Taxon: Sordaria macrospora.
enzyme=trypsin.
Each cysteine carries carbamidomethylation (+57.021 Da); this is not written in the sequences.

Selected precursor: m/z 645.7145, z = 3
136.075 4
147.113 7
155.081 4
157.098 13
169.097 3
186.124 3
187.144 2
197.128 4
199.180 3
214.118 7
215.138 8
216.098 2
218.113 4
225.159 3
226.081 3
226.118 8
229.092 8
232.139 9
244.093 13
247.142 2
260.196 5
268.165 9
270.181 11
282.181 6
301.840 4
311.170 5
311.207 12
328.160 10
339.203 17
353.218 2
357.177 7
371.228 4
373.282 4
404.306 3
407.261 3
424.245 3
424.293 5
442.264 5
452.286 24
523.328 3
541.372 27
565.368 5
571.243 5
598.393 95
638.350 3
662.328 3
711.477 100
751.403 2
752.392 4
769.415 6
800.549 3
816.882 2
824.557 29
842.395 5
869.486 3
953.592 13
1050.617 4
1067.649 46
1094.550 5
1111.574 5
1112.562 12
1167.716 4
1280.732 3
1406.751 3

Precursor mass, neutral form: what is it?
Result 1934.122 Da; calc: (m/z − 1.00728) × 3.

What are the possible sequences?
- GVLTAVNNVNEIIGPALIK (confidence 99%)

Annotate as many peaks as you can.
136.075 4 ?
147.113 7 y1
155.081 4 internal-GP
157.098 13 b2
169.097 3 internal-PA
186.124 3 internal-VN-CO
187.144 2 y3^2
197.128 4 internal-LT-H2O
199.180 3 ?
214.118 7 internal-VN
215.138 8 internal-LT
216.098 2 internal-NE-CO
218.113 4 ?
225.159 3 ?
226.081 3 internal-NE-H2O
226.118 8 internal-GPA
229.092 8 internal-NN
232.139 9 ?
244.093 13 internal-NE
247.142 2 ?
260.196 5 y2
268.165 9 internal-IGP
270.181 11 b3
282.181 6 internal-PAL
301.840 4 ?
311.170 5 ?
311.207 12 ?
328.160 10 internal-VNN
339.203 17 internal-IGPA
353.218 2 b4-H2O
357.177 7 internal-NEI
371.228 4 b4
373.282 4 y3
404.306 3 ?
407.261 3 ?
424.245 3 ?
424.293 5 ?
442.264 5 b5
452.286 24 ?
523.328 3 b6-H2O
541.372 27 y5
565.368 5 ?
571.243 5 ?
598.393 95 y6
638.350 3 b7-NH3
662.328 3 ?
711.477 100 y7
751.403 2 b8-H2O
752.392 4 b8-NH3
769.415 6 b8
800.549 3 ?
816.882 2 ?
824.557 29 y8
842.395 5 ?
869.486 3 ?
953.592 13 y9
1050.617 4 y10-NH3
1067.649 46 y10
1094.550 5 b11-NH3
1111.574 5 b11
1112.562 12 ?
1167.716 4 ?
1280.732 3 ?
1406.751 3 ?

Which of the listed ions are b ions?
b2, b3, b4, b5, b8 and b11.

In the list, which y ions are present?
y1, y2, y3, y5, y6, y7, y8, y9 and y10.

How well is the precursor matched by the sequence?
Using the theoretical m/z of 645.7140, one obtains an error of +0.8 ppm.

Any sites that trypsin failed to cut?
No, none.